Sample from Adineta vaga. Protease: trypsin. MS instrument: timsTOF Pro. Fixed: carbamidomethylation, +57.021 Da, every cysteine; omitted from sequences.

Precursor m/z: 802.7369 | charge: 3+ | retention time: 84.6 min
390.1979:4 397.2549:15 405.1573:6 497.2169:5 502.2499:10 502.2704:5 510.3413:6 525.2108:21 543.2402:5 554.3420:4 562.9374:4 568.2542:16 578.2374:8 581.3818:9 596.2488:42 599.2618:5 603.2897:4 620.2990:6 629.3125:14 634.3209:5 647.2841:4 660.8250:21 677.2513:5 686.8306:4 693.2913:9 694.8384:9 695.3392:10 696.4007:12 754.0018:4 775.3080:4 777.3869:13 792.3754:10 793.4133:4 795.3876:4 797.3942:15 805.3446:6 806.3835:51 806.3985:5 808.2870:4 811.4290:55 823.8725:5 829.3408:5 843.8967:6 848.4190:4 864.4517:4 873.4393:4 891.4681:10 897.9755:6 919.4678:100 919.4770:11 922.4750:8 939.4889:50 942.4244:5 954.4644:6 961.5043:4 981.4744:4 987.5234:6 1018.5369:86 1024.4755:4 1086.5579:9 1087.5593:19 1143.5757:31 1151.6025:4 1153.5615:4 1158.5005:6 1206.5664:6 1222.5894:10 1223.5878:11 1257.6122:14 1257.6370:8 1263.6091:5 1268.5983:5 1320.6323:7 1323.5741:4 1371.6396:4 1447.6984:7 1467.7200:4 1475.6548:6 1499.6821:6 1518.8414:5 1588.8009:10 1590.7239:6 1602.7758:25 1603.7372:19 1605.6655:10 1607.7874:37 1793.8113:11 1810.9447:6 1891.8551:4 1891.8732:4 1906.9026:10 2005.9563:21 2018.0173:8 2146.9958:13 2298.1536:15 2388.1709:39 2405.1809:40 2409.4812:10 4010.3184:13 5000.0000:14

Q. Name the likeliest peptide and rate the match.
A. [Gln->pyro-Glu]-QFEHAPLLVMNGFQDDAIHIK
Match confidence: almost certain, 99%
Could also be: none

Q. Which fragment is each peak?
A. 919.4678 -> b8 | 1018.5369 -> b9 | 811.4290 -> y7 | 806.3835 -> b7 | 939.4889 -> y8 | 596.2488 -> b5 | 1143.5757 -> y10 | 525.2108 -> b4 | 660.8250 -> b12^2 | 568.2542 -> a5 | 397.2549 -> y3 | 629.3125 -> y11^2 | 1257.6122 -> y11 | 2146.9958 -> b19 | 696.4007 -> y6 | 891.4681 -> a8 | 695.3392 -> y12^2 iso1 | 694.8384 -> y12^2 | 581.3818 -> y5 | 1086.5579 -> y9 | 693.2913 -> b6 | 922.4750 -> y8-17 | 578.2374 -> b5-18 | 1320.6323 -> b12 | 510.3413 -> y4 | 1810.9447 -> y16 | 620.2990 -> y11-18^2 | 497.2169 -> a4 | 1263.6091 -> b11 | 1371.6396 -> y12-17 | 1467.7200 -> b13 | 793.4133 -> y7-18

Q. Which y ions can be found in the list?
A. y3, y4, y5, y6, y7, y8, y9, y10, y11, y12 and y16.

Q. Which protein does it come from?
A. Brix domain-containing protein (XAT740_LOCUS50864, A0A816CSJ1, Adineta ricciae), residues 136 to 156 (not unique: other genes encoding it, 1).

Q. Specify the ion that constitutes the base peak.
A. Peak at m/z 919.4678, assigned b8: the first 8 residues (QFEHAPLL), charge 1+.

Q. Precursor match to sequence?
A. The m/z calculates to 802.7352, so the error is +2.1 ppm.